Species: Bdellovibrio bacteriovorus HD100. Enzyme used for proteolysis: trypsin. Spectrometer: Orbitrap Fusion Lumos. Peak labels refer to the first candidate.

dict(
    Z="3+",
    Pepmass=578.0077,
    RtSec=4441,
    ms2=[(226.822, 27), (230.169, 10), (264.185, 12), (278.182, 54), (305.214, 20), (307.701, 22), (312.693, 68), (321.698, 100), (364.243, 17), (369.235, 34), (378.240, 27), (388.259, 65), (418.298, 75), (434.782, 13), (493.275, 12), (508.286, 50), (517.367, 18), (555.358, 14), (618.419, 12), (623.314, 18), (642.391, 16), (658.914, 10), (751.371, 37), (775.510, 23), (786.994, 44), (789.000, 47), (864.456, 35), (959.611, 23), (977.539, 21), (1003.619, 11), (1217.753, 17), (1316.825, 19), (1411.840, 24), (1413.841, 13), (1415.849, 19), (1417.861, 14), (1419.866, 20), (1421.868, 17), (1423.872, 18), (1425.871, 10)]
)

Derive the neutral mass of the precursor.
Taking the proton mass 1.00728 off the m/z and then multiplying by 3 gives 1731.001 Da.

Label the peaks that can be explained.
508.286 = y4 | 623.314 = y5 +D | 751.371 = y6 +Q | 864.456 = y7 +L | 977.539 = y8 +L | 418.298 = b1 +(+304.21)-L | 555.358 = b2 +H | 278.182 = b2(2+) | 642.391 = b3 +S | 321.698 = b3(2+) | 378.240 = b4(2+) +L | 434.782 = b5(2+) +L | 312.693 = b3-H2O(2+) | 369.235 = b4-H2O(2+) | 305.214 = intact tag

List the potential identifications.
(+304.21)-LHSLLLQDGYLR (0.99)

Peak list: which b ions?
b1, b2, b3, b4 and b5.

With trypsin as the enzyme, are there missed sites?
No site was missed.

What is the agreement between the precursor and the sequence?
That is an error of +0.5 ppm, since the calculated m/z is 578.0074.